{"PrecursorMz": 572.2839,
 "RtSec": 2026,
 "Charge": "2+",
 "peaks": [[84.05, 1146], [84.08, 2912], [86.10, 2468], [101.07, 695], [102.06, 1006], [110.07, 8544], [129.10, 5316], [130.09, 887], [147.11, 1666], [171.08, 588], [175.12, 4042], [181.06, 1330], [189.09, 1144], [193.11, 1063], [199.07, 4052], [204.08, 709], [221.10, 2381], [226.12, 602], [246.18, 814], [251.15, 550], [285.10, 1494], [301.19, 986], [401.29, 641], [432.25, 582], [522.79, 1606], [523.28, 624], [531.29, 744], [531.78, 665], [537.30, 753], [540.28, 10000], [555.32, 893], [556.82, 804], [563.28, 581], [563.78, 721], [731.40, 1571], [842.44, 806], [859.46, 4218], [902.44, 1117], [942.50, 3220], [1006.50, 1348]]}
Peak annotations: 175.12 -> y1, 401.29 -> y3, 731.40 -> y6, 859.46 -> y7, 1006.50 -> y8, 285.10 -> b2, 842.44 -> y7-NH3, 942.50 -> y8-CH4SO, 221.10 -> b2-CH4SO, 540.28 -> prec-CH4SO²⁺, 563.28 -> prec-H2O²⁺, 84.05 -> imm. E-H2O, 86.10 -> imm. L/I, 101.07 -> imm. Q, 102.06 -> imm. E, 110.07 -> imm. H, 563.78 -> prec-H2O²⁺+i
Proposed peptide: HM[Oxidation]QNSEIIR
Probability correct: 0.99
Modified residues: oxidation on M2
Chemical formula: C46H78N16O16S
Monoisotopic mass: 1142.5502 Da
Error: +2.6 ppm
Share of listed intensity explained: 60%
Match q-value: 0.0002
From protein: Cohesin subunit SA-2 (STAG2, Q8N3U4)
Protein positions: 138-146
Protein's organism: Homo sapiens
Neutral mass: 1142.553 Da

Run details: This one is from Homo sapiens. Sample conditions: material: cells; extract: anti-Flag immunoprecipitation. Digestion was done with trypsin. Spectra were recorded on Q Exactive HF using HCD fragmentation.